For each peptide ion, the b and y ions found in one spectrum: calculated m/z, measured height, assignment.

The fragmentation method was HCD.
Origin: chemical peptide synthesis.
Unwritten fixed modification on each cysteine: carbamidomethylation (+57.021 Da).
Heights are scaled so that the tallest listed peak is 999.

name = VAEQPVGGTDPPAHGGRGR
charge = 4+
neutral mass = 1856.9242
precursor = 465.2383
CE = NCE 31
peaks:
130.085 11 y3^3
171.113 61 b2
300.155 35 b3
302.167 140 y9^3
320.175 20 y6^2
355.694 11 y7^2
404.220 163 y8^2
428.214 96 b4
452.747 999 y9^2
477.580 38 y15^3
510.260 25 y10^2
525.267 56 b5
560.784 11 y11^2
589.295 26 y12^2
617.805 203 y13^2
667.340 23 y14^2
715.866 25 y15^2
//

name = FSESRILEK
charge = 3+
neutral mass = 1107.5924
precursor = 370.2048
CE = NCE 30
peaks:
147.113 204 y1
235.108 475 b2
276.155 55 y2
373.232 441 y6^2
389.239 27 y3
437.753 202 y7^2
481.269 999 y8^2
502.324 10 y4
720.367 7 b6
745.457 67 y6
833.452 29 b7
874.499 9 y7
//

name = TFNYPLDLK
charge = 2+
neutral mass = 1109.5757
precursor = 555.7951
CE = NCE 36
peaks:
147.113 166 y1
249.123 303 b2
260.197 346 y2
363.166 117 b3
375.224 267 y3
488.308 84 y4
526.230 25 b4
585.361 999 y5
748.424 261 y6
862.467 356 y7
1009.535 29 y8
//

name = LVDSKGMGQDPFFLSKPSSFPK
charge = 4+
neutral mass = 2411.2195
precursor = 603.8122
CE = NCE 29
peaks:
147.113 121 y1
213.160 355 b2
244.166 295 y2
328.187 34 b3
439.243 30 y8^2
461.255 143 y12^3
495.785 56 y9^2
516.245 32 b10^2
542.284 46 y14^3
569.319 153 y10^2
642.853 56 y11^2
662.351 360 y6
666.677 87 y18^3
691.379 445 y12^2
695.687 243 y19^3
734.030 999 y20^3
748.893 91 y13^2
767.052 274 y21^3
768.382 74 b14^2
790.446 48 y7
841.433 123 y15^2
877.478 119 y8
935.464 142 y17^2
990.562 68 y9
1137.630 49 y10
//

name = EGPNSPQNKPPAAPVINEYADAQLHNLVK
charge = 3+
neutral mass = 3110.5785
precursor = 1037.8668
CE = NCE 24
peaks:
147.113 184 y1
246.181 175 y2
359.265 115 y3
398.167 78 b4
461.777 99 y8^2
473.308 275 y4
485.199 227 b5
554.809 60 y10^2
609.299 70 b12^2
610.367 274 y5
636.341 275 y11^2
644.818 331 b13^2
693.344 149 b14^2
700.862 87 y12^2
710.310 59 b7
723.451 182 y6
742.878 496 b15^2
757.884 197 y13^2
799.420 369 b16^2
814.426 200 y14^2
824.353 70 b8
851.510 165 y7
856.442 140 b17^2
912.486 897 y16^2
920.963 477 b18^2
922.547 345 y8
948.005 179 y17^2
952.448 457 b9
1002.495 246 b19^2
1080.576 999 y20^2
1095.527 165 b21^2
1108.611 522 y10
1144.624 114 y21^2
1217.591 139 b12
1251.617 102 b24^2
1271.674 501 y11
1288.628 564 b13
1314.201 315 y24^2
1320.146 111 b25^2
1377.167 86 b26^2
1400.717 109 y12
1483.244 161 b28^2
1484.749 126 b15
1514.760 389 y13
1627.844 117 y14
1823.965 81 y16
//

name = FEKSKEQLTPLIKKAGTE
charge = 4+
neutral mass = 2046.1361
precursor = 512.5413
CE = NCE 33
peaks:
148.060 707 y1
277.118 475 b2
306.130 10 y3
310.674 33 b5^2
317.182 97 y6^2
364.529 66 b9^3
373.724 127 y7^2
375.195 73 b6^2
377.167 25 y4
396.880 11 b10^3
405.213 48 b3
430.266 44 y8^2
439.224 38 b7^2
478.792 999 y9^2
492.245 61 b4
495.766 122 b8^2
505.262 513 y5
519.307 61 y14^3
529.316 232 y10^2
546.290 565 b9^2
548.317 215 y15^3
557.666 13 b14^3
585.858 76 y11^2
591.016 693 y16^3
594.817 222 b10^2
620.340 56 b5
633.357 905 y6
634.030 260 y17^3
634.035 260 b17^3
649.888 75 y12^2
651.359 179 b11^2
707.901 17 b12^2
714.409 130 y13^2
746.441 366 y7
749.383 33 b6
778.456 31 y14^2
821.972 146 y15^2
859.525 97 y8
877.441 20 b7
956.578 341 y9
990.525 30 b8
1057.625 43 y10
1091.573 53 b9
1170.709 11 y11
//

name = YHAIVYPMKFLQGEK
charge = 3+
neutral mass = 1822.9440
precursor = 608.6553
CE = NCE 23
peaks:
147.113 51 y1
301.130 434 b2
333.177 17 y3
372.167 96 b3
422.721 27 b7^2
425.245 26 y7^2
461.235 14 y4
485.251 35 b4
539.292 110 y9^2
552.289 11 b9^2
574.320 30 y5
584.319 71 b5
620.823 70 y10^2
625.823 12 b10^2
670.358 60 y11^2
682.365 8 b11^2
721.388 88 y6
726.900 164 y12^2
746.394 12 b12^2
747.382 102 b6
762.418 999 y13^2
830.948 22 y14^2
839.427 21 b14^2
849.483 45 y7
975.476 43 b8
980.523 13 y8
1077.576 52 y9
1240.639 13 y10
//

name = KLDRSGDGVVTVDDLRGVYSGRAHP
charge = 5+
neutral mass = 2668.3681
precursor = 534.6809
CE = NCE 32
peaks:
116.071 999 y1
242.186 50 b2
253.130 11 y2
312.664 13 y6^2
324.167 23 y3
329.188 14 b6^2
357.213 74 b3
386.701 189 b7^2
394.196 30 y7^2
404.891 769 y11^3
415.212 110 b8^2
443.234 109 y12^3
464.746 314 b9^2
480.268 18 y4
481.576 36 y13^3
514.280 209 b10^2
514.599 98 y14^3
537.289 33 y5
548.281 237 y15^3
564.804 106 b11^2
581.304 134 y16^3
606.833 238 y11^2
614.327 163 y17^3
614.338 163 b12^2
624.321 61 y6
628.338 66 b18^3
657.368 23 b6
664.347 242 y12^2
671.852 38 b13^2
721.860 387 y13^2
729.365 122 b14^2
771.395 288 y14^2
771.728 48 y22^3
772.395 184 b7
787.385 38 y7
810.070 82 y23^3
821.918 403 y15^2
829.416 54 b8
871.453 105 y16^2
928.485 124 b9
1027.553 41 b10
//

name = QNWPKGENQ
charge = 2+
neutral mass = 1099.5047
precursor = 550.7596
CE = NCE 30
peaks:
147.076 303 y1
243.109 376 b2
261.119 125 y2
336.669 48 y6^2
420.704 15 b7^2
429.188 134 b3
429.709 15 y7^2
447.183 31 y4
477.725 99 b8^2
575.278 130 y5
672.331 999 y6
711.357 12 b6
840.400 57 b7
858.410 320 y7
954.443 48 b8
972.453 56 y8
//

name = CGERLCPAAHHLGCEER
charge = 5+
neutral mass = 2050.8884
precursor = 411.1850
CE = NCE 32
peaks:
175.119 987 y1
218.059 58 b2
252.105 53 b4^2
297.121 55 y4^2
304.162 999 y2
308.647 228 b5^2
388.663 415 b6^2
426.200 65 y11^3
430.526 66 b11^3
433.204 738 y3
450.703 238 y7^2
503.203 69 b4
519.233 191 y8^2
554.751 163 y9^2
576.755 326 b10^2
590.270 56 y10^2
593.235 242 y4
616.287 570 b5
631.293 70 y16^3
650.256 406 y5
763.340 320 y6
776.318 304 b6
900.399 358 y7
1015.445 334 b9
//